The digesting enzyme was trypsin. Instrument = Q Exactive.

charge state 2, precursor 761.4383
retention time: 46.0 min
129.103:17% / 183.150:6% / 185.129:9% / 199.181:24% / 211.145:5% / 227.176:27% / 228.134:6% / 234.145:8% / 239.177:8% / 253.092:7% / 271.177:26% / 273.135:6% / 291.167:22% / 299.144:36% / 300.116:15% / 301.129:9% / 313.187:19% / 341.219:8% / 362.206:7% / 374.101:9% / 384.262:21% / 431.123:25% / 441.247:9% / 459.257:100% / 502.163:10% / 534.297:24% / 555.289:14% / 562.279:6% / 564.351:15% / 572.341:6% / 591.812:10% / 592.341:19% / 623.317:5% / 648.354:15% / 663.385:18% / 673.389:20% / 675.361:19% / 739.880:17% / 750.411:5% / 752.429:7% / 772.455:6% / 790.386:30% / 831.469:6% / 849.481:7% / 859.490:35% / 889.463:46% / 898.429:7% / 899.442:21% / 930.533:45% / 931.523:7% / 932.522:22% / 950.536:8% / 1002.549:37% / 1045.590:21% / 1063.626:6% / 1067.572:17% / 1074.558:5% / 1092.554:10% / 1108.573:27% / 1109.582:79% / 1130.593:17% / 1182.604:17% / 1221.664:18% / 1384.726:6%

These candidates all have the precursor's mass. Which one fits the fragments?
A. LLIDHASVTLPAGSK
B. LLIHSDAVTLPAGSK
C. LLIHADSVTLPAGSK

Pick A, LLIDHASVTLPAGSK. Matches among the b and y ions: 21 for A, 16 for B and 17 for C.

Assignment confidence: very strong
Peak assignments:
y5	459.26
y10	930.53
y9	859.49
b2	227.18
y11++	534.30
a2	199.18
b9-H2O	932.52
y3	291.17
y7	673.39
b5	592.34
b6	663.39
y1-H2O	129.10
y12	1182.60
y11	1067.57
y13++	648.35
a5	564.35
y12++	591.81
y5-H2O	441.25
y2	234.15
b9	950.54
b8	849.48
y4	362.21
precursor-H2O++	752.43
int(DH)	253.09
y6	572.34
b8-H2O	831.47
y8	772.46
int(LP-CO)	183.15
b10	1063.63
b7	750.41
int(LP)	211.15